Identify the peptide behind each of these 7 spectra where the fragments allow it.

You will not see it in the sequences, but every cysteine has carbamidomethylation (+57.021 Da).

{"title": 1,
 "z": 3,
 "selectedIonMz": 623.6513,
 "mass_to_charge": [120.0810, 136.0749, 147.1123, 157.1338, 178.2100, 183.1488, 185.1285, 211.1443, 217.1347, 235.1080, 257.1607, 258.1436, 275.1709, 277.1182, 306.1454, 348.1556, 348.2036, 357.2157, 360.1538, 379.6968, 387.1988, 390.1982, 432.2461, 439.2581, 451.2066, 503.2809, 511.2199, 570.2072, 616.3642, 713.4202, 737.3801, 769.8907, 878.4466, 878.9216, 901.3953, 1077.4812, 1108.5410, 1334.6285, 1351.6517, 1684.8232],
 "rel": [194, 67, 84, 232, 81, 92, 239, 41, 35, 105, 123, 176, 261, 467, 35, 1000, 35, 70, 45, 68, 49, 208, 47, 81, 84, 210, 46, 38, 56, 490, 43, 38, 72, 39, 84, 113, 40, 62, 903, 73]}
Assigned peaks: 120.0810 (immonium F), 147.1123 (y1), 157.1338 (a2), 183.1488 (int(PI-CO)), 185.1285 (b2), 211.1443 (int(PI)), 235.1080 (int(FS)), 257.1607 (y2-H2O), 258.1436 (y2-NH3), 275.1709 (y2), 306.1454 (int(AFS)), 348.2036 (y6-H2O++), 357.2157 (y6++), 390.1982 (y3), 439.2581 (int(PIID)), 503.2809 (y4), 616.3642 (y5), 713.4202 (y6), 1334.6285 (y11-NH3), 1351.6517 (y11), 1684.8232 (y14)
Suggested sequence: IAFSVPFDEQPIIDQK, carrying a sodium ion in place of a proton (+21.982 Da) at an undetermined site
Reliability: 0.90
Alternative assignments: none close
Protein match: Glyoxalase domain-containing protein 4 (LOC113491685, A0A7E5V8F7)
Taxon: Trichoplusia ni

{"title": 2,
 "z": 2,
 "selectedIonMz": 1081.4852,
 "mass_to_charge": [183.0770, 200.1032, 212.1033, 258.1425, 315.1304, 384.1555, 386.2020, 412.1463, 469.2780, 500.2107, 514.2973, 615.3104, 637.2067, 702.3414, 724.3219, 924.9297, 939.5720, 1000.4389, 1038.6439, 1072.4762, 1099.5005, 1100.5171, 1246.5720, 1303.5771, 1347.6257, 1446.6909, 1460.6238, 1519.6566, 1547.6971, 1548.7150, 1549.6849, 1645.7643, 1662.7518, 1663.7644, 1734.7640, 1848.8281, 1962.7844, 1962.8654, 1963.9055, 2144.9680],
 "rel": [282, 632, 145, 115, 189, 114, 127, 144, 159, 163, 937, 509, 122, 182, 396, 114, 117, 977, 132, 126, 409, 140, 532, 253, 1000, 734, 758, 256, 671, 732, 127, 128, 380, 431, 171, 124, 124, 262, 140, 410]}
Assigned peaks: 183.0770 (b2-NH3), 200.1032 (b2), 212.1033 (int(PN)), 258.1425 (y2-H2O), 315.1304 (b3), 386.2020 (y3-H2O), 412.1463 (b4-NH3), 500.2107 (b5), 615.3104 (y5), 702.3414 (y6), 1000.4389 (y8), 1072.4762 (prec-H2O++), 1099.5005 (y9), 1246.5720 (y10), 1347.6257 (y11), 1446.6909 (y12), 1460.6238 (b13), 1662.7518 (y14), 1663.7644 (y14 isotope), 1962.8654 (y17)
Suggested sequence: AQDNADTVTFVFESPNQEK with a sodium ion in place of a proton (+21.982 Da) (unlocalised)
Reliability: 0.90
Alternative assignments: none close

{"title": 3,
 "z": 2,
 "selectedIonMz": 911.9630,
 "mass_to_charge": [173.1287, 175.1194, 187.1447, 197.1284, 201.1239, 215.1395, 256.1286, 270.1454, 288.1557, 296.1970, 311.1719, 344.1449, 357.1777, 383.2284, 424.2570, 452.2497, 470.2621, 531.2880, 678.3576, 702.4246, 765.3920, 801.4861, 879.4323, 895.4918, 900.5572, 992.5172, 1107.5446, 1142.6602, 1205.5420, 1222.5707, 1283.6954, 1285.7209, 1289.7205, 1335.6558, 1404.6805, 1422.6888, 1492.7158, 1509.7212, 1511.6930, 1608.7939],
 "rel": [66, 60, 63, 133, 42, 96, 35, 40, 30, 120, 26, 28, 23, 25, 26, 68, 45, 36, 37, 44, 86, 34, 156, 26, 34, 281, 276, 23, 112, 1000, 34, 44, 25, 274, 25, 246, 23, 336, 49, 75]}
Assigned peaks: 173.1287 (int(TV-CO)), 175.1194 (y1), 187.1447 (a2), 197.1284 (b2-H2O), 201.1239 (int(TV)), 215.1395 (b2), 270.1454 (int(TVS-H2O)), 288.1557 (int(TVS)), 296.1970 (b3-H2O), 344.1449 (int(IN[Deamidated]D)), 357.1777 (int(NLE)), 383.2284 (b4-H2O), 470.2621 (b5-H2O), 531.2880 (y4), 678.3576 (y5), 765.3920 (y6), 879.4323 (y7), 992.5172 (y8), 1107.5446 (y9), 1205.5420 (y10-NH3), 1222.5707 (y10), 1335.6558 (y11), 1404.6805 (y12-H2O), 1422.6888 (y12), 1509.7212 (y13), 1608.7939 (y14)
Suggested sequence: ITVSSIN[Deamidated]DINSFNLER
Reliability: 0.99
Alternative assignments: none close
Mass error: +0.3 ppm
Order not fixed by the main ion series: I1-T2, N13-E15

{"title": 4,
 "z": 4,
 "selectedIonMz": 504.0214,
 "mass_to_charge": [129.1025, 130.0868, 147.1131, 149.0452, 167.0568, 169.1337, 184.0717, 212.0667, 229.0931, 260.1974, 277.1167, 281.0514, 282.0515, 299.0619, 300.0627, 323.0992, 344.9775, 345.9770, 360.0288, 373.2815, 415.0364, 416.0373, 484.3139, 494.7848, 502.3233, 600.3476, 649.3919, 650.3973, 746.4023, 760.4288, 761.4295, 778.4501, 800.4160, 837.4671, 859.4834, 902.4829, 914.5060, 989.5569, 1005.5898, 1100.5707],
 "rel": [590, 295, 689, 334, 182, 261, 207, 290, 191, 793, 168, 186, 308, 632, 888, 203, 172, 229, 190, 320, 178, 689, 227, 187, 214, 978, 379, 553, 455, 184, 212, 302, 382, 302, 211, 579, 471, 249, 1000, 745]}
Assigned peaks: 600.3476 (y5), 800.4160 (b7), 914.5060 (y8), 1100.5707 (y10)
Suggested sequence: KLTN[Deamidated]LDNLGEGEKPQLSR
Reliability: 0.30
Alternative assignments: KLTNLDN[Deamidated]LGEGEKPQLSR - 0.30; another sequence or form - 0.40

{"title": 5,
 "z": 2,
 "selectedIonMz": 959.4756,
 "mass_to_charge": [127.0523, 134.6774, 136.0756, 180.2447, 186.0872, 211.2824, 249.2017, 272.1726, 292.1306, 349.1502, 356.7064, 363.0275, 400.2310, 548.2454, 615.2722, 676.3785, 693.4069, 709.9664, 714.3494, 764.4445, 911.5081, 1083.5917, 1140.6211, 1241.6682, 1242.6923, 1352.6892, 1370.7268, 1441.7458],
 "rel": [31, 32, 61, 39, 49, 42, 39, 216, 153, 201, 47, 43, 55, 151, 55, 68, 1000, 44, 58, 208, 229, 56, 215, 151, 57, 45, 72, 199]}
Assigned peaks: 136.0756 (immonium Y), 186.0872 (b2), 272.1726 (y2), 292.1306 (int(YQ)), 349.1502 (b3), 400.2310 (y3), 548.2454 (b5), 676.3785 (y6-NH3), 693.4069 (y6), 764.4445 (y7), 911.5081 (y8), 1083.5917 (y10), 1140.6211 (y11), 1241.6682 (y12), 1352.6892 (y13-H2O), 1370.7268 (y13), 1441.7458 (y14)
Suggested sequence: [Carbamyl]-AAYQAETGTAFAPPVQPR
Reliability: 0.85
Alternative assignments: another sequence or form - 0.15
Mass error: -0.7 ppm
Protein match: Bifunctional glutamate/proline--tRNA ligase (LOC113498448, A0A7E5W0U1)
Taxon: Trichoplusia ni
Order not fixed by the main ion series: A1-A2, T9-A10, P13-V15, P17-R18

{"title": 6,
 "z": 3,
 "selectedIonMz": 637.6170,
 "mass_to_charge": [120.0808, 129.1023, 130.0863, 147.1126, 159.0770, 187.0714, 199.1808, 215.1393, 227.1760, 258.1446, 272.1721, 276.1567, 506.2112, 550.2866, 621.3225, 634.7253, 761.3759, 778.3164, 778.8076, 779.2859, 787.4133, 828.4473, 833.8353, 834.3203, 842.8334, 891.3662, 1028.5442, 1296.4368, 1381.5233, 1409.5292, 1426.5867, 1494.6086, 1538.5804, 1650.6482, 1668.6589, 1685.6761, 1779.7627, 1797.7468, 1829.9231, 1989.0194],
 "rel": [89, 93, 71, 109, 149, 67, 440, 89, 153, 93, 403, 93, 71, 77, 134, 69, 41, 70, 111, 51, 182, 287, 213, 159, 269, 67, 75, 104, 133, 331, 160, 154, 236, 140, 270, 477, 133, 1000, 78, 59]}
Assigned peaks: 129.1023 (y1-H2O), 130.0863 (y1-NH3), 147.1126 (y1), 199.1808 (a2), 227.1760 (b2), 258.1446 (y2-H2O), 276.1567 (y2), 778.3164 (y13++), 828.4473 (y7), 833.8353 (y14-H2O++), 834.3203 (y14-NH3++), 842.8334 (y14++), 1381.5233 (a12), 1409.5292 (b12), 1426.5867 (y12), 1538.5804 (y13-NH3), 1779.7627 (y15-H2O), 1797.7468 (y15)
Suggested sequence: ILEEAMENDPDNLIEK, carrying a calcium ion in place of two protons (+37.947 Da) at an undetermined site
Reliability: 0.90
Alternative assignments: none close
Protein match: Sterol carrier protein 2 (LOC113497353, A0A7E5VWG5)
Taxon: Trichoplusia ni

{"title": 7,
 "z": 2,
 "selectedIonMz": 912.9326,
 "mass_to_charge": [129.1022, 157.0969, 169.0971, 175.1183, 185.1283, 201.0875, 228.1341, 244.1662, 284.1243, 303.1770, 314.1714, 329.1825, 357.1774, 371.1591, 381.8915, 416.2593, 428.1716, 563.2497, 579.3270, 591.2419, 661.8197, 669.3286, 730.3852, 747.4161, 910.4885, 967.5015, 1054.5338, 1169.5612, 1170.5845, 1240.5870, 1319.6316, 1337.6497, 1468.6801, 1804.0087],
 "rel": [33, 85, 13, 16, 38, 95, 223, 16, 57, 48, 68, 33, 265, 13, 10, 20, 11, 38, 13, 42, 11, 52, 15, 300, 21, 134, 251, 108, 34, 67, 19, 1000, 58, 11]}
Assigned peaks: 129.1022 (a1), 157.0969 (b1), 169.0971 (int(PA)), 175.1183 (y1), 201.0875 (int(AE)), 228.1341 (b2), 284.1243 (int(PAD)), 303.1770 (y3), 329.1825 (a3), 357.1774 (b3), 371.1591 (int(PADS)), 416.2593 (y4), 579.3270 (y5), 591.2419 (int(PADSGY)), 669.3286 (y13++), 730.3852 (y7-NH3), 747.4161 (y7), 910.4885 (y8), 967.5015 (y9), 1054.5338 (y10), 1169.5612 (y11), 1240.5870 (y12), 1319.6316 (y13-H2O), 1337.6497 (y13), 1468.6801 (y14)
Suggested sequence: [Carbamyl]-LAEMPADSGYPAYLGAR
Reliability: 0.85
Alternative assignments: another sequence or form - 0.15
Mass error: -0.3 ppm
Order not fixed by the main ion series: P11-A12, G15-A16

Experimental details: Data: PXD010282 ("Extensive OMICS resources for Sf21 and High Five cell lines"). Species in the dataset: Spodoptera frugiperda and Trichoplusia ni. Proteins were digested with trypsin. Charge deconvolution was applied to those fragments whose charge was readable.